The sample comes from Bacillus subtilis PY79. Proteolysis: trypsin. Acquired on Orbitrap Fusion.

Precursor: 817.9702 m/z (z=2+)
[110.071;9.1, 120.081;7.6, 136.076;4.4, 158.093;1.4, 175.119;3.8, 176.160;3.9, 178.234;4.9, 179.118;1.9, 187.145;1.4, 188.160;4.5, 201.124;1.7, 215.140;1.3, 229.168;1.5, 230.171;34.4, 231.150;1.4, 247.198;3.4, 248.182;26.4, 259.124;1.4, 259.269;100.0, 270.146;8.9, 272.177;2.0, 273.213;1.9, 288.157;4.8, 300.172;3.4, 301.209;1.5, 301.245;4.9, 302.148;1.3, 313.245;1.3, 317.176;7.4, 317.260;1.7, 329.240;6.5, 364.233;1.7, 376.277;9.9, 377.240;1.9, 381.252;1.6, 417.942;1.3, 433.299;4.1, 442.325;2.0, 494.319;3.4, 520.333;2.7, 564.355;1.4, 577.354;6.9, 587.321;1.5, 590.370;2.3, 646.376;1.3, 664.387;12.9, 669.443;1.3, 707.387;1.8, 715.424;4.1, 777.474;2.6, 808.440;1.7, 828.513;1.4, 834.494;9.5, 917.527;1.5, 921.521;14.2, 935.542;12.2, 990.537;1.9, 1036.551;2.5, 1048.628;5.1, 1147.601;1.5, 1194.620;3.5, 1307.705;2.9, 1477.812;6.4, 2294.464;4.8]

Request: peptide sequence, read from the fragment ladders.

The precursor ion at m/z 817.9702 carries charge 2+, so its neutral mass is 1633.926 Da.

y series, C-terminal end first, starting from the mass of water plus a proton (19.018):
y1 376.277: +357.259 = K(+229.16)
y2 433.299: +57.022 = G
y3 520.333: +87.034 = S
y4 577.354: +57.021 = G
y5 664.387: +87.033 = S
y6 777.474: +113.087 = L/I
y7 834.494: +57.020 = G
y8 935.542: +101.048 = T
y9 1048.628: +113.086 = L/I
From the last y ion up to MH+: 586.31 = an unresolved gap

Series: b; read from: N-terminus; start: a proton (1.007):
b(n) 288.157: +287.150 = a gap (could be M + R, in either order)
b(n) 587.321: +299.164 = a gap (could be L/I + W, in either order)

That gives <gap 287.150><gap 299.164>LTGLSGSGK(+229.16); these steps do not settle the rest. Read L as L or I.

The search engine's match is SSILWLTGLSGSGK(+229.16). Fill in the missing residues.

Gap 287.150 -> SSI (287.148)
Gap 299.164 -> LW (299.163)
Total: 1633.924 Da calculated, 1633.926 Da from the precursor.

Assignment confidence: 0.99
Ions assigned:
* 230.17 = whole tag
* 664.39 = y5
* 935.54 = y8
* 376.28 = y1
* 834.49 = y7
* 270.15 = b3-H2O
* 577.35 = y4
* 1048.63 = y9
* 288.16 = b3
* 433.30 = y2
* 520.33 = y3
* 777.47 = y6
* 587.32 = b5
* 917.53 = y8-H2O
* 646.38 = y5-H2O